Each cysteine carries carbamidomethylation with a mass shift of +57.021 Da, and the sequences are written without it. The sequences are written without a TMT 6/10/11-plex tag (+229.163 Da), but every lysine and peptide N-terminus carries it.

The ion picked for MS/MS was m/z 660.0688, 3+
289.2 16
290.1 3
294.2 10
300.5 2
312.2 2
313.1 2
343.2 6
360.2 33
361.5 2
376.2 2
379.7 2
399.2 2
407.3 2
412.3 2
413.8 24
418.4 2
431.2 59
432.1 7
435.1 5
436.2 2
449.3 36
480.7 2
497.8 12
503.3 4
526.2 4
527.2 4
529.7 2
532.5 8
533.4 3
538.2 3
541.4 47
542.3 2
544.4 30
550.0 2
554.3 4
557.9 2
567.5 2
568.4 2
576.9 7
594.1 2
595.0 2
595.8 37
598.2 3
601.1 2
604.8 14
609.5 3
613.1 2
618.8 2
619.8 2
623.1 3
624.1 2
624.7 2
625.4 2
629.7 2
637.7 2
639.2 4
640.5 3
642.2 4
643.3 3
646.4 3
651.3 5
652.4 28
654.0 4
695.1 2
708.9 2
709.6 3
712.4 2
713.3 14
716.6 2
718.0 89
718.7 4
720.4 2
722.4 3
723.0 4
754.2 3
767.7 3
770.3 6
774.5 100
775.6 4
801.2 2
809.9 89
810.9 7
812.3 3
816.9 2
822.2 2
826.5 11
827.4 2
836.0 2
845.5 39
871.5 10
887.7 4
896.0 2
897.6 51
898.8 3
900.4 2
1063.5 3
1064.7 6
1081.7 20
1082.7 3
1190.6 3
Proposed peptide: ESGPILAPLTLLLAANR [99%]
Molecular formula: C87[13C]4H157N22[15N]O25; Theoretical neutral mass: 1977.1826 Da; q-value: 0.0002; Organism: Paratrimastix pyriformis
Assigned peaks: 289.2 is y2, 360.2 is y3, 431.2 is y4, 544.4 is y5, 871.5 is y8, 1081.7 is y10, 541.4 is y10++, 576.9 is y11++, 503.3 is b3, 713.3 is b5, 826.5 is b6, 413.8 is b6++, 897.6 is b7, 449.3 is b7++, 497.8 is b8++, 554.3 is b9++, 604.8 is b10++, 718.0 is b12++, 774.5 is b13++, 809.9 is b14++, 845.5 is b15++, 343.2 is y3-NH3, 532.5 is y10-H2O++, 595.8 is b10-H2O++, 652.4 is b11-H2O++, 432.1 is y4 isotope, 827.4 is b6 isotope, 1082.7 is y10 isotope

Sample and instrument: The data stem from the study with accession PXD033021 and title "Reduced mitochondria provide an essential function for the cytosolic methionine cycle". The sample was sourced from Paratrimastix pyriformis. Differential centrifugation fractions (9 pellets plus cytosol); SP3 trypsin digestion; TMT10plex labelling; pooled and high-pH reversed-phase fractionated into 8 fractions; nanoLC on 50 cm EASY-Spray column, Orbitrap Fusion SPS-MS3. Recorded for this sample: material: cells; tmt channels: differential centrifugation subcellular fractions (LOPIT). The digestion used trypsin. Measured on Orbitrap Fusion (CID). Fragment masses are of low resolution, good to about 0.5 m/z.